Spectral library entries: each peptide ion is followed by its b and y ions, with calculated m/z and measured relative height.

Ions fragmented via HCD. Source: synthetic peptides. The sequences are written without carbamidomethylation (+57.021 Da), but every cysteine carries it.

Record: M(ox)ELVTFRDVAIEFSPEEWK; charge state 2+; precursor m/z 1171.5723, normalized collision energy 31
#1 147.113 219 y1
#2 277.085 111 b2
#3 333.192 859 y2
#4 390.169 238 b3
#5 462.235 258 y3
#6 489.238 56 b4
#7 589.797 121 b10++
#8 688.330 999 y5
#9 710.861 82 b12++
#10 775.362 482 y6
#11 922.430 265 y7
#12 927.457 72 y15++
#13 1008.482 102 b8
#14 1033.533 202 y17++
#15 1051.473 303 y8
#16 1098.520 86 b18++
#17 1107.550 151 b9
#18 1164.557 138 y9
#19 1178.587 152 b10
#20 1235.594 111 y10
#21 1291.672 325 b11
#22 1334.663 87 y11
#23 1420.714 265 b12
#24 1449.690 74 y12
#25 1567.782 136 b13
#26 1654.815 323 b14
#27 1880.910 74 b16

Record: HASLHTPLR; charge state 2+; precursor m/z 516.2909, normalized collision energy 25
#1 175.119 169 y1
#2 209.103 875 b2
#3 288.203 14 y2
#4 296.135 101 b3
#5 312.185 12 y5++
#6 385.256 113 y3
#7 409.219 116 b4
#8 412.243 51 y7++
#9 447.761 303 y8++
#10 486.303 144 y4
#11 546.278 72 b5
#12 623.362 255 y5
#13 647.326 66 b6
#14 736.446 132 y6
#15 823.478 999 y7
#16 857.463 55 b8
#17 894.516 313 y8

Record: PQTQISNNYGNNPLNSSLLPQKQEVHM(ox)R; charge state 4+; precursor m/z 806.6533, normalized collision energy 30
#1 175.119 60 y1
#2 226.119 348 b2
#3 230.110 82 y3++
#4 322.154 35 y2
#5 327.166 144 b3
#6 455.225 284 b4
#7 459.213 98 y3
#8 558.282 67 y4
#9 568.309 545 b5
#10 584.798 505 y9++
#11 631.672 265 y16+++
#12 641.340 87 y10++
#13 655.341 85 b6
#14 687.324 68 y5
#15 697.882 76 y11++
#16 741.398 142 y12++
#17 769.384 106 b7
#18 784.914 359 y13++
#19 815.383 108 y6
#20 841.936 533 y14++
#21 883.427 264 b8
#22 898.478 191 y15++
#23 943.478 70 y7
#24 947.004 999 y16++
#25 1004.026 142 y17++
#26 1046.490 35 b9
#27 1061.047 94 y18++
#28 1089.558 311 y19++
#29 1168.589 525 y9
#30 1281.673 74 y10
#31 1331.597 64 b12

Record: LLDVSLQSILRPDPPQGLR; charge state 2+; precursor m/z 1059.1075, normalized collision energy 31
#1 175.119 28 y1
#2 227.175 5 b2
#3 288.203 3 y2
#4 342.202 11 b3
#5 345.224 4 y3
#6 570.336 4 y5
#7 631.372 3 y11++
#8 667.389 999 y6
#9 668.403 165 b12++
#10 769.445 3 b7
#11 838.976 3 y15++
#12 856.477 4 b8
#13 879.468 10 y8
#14 888.510 58 y16++
#15 1238.747 12 b11
#16 1348.770 3 y12
#17 1450.826 580 b13

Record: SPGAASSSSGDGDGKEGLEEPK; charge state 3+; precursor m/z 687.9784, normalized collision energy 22
#1 185.092 223 b2
#2 242.114 133 b3
#3 244.166 198 y2
#4 313.151 332 b4
#5 373.208 26 y3
#6 384.188 271 b5
#7 471.220 74 b6
#8 493.761 121 y9++
#9 579.786 195 y11++
#10 645.284 27 b8
#11 665.810 52 y13++
#12 695.789 25 b16++
#13 709.326 74 y14++
#14 752.842 130 y15++
#15 796.358 284 y16++
#16 801.399 46 y7
#17 839.874 716 y17++
#18 845.364 21 b19++
#19 875.392 999 y18++
#20 904.364 66 b11
#21 909.885 141 b20++
#22 910.911 173 y19++
#23 939.422 684 y20++
#24 986.515 24 y9
#25 987.948 28 y21++
#26 1076.413 47 b13

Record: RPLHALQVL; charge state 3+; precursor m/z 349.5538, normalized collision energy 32
#1 132.102 291 y1
#2 231.170 21 y2
#3 252.656 999 b4++
#4 254.161 53 b2
#5 288.174 949 b5++
#6 344.716 226 b6++
#7 367.245 197 b3
#8 408.746 132 b7++
#9 504.304 463 b4
#10 575.341 634 b5
#11 688.425 489 b6
#12 816.484 112 b7

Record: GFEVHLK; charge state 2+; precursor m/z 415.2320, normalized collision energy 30
#1 147.113 348 y1
#2 205.097 321 b2
#3 260.197 235 y2
#4 334.140 78 b3
#5 386.721 219 y6++
#6 397.256 341 y3
#7 496.324 424 y4
#8 570.267 67 b5
#9 625.367 999 y5

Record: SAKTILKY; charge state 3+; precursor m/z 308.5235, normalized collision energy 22
#1 159.076 188 b2
#2 182.081 245 y1
#3 194.613 19 b4++
#4 212.134 109 y3++
#5 268.676 53 y4++
#6 287.171 149 b3
#7 310.176 711 y2
#8 371.745 18 b7++
#9 383.247 363 y6++
#10 388.219 491 b4
#11 418.766 760 y7++
#12 423.260 999 y3
#13 501.303 149 b5
#14 536.344 148 y4
#15 614.387 31 b6
#16 637.392 383 y5

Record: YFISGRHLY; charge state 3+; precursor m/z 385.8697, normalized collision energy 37
#1 182.081 101 y1
#2 295.165 37 y2
#3 311.139 33 b2
#4 323.177 14 y5++
#5 366.693 45 y6++
#6 432.224 77 y3
#7 588.325 15 y4
#8 645.347 130 y5
#9 724.378 14 b6
#10 732.379 999 y6
#11 845.463 111 y7

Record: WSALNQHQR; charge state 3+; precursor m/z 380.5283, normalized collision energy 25
#1 175.119 252 y1
#2 220.622 40 y3++
#3 274.119 34 b2
#4 284.651 35 y4++
#5 303.178 312 y2
#6 341.673 231 y5++
#7 398.215 444 y6++
#8 433.733 318 y7++
#9 440.236 359 y3
#10 477.249 999 y8++
#11 568.295 190 y4
#12 682.338 366 y5
#13 795.422 127 y6